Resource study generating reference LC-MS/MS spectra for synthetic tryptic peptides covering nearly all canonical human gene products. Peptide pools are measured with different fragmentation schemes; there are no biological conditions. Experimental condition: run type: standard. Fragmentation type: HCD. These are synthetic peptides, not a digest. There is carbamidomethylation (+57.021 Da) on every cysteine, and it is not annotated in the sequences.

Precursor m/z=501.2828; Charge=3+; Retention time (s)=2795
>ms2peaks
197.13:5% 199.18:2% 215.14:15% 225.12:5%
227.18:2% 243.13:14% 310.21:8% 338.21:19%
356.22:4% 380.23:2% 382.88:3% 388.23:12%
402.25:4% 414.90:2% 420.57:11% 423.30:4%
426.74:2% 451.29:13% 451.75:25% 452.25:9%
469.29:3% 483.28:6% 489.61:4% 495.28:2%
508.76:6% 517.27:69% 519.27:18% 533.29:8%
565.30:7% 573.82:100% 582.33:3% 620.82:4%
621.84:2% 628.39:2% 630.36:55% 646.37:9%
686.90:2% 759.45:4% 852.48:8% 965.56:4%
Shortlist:
* ELILMRNLMNVR, probability 99%
Formula: C64H116N20O17S2 | Calculated monoisotopic mass: 1500.8269 Da | Mass error: -0.2 ppm | Explained intensity: 86% | Bonds covered: 7 of 11 | Measured neutral mass: 1500.827 Da | Order not shown by the fragments: R6-L8, N10-R12
Peaks accounted for:
388.23: y_3
519.27: y_4
451.75: y_7²⁺
517.27: y_8²⁺
573.82: y_9²⁺
382.88: y_9³⁺
630.36: y_10²⁺
420.57: y_10³⁺
686.90: y_11²⁺
243.13: b_2
356.22: b_3
508.76: y_8-NH3²⁺
565.30: y_9-NH3²⁺
621.84: y_10-NH3²⁺
225.12: b_2-H2O
338.21: b_3-H2O
451.29: b_4-H2O
582.33: b_5-H2O
852.48: b_7-H2O
426.74: b_7-H2O²⁺
965.56: b_8-H2O
483.28: b_8-H2O²⁺
215.14: a_2
495.28: parent-H2O³⁺
199.18: LI-CO internal
227.18: LI internal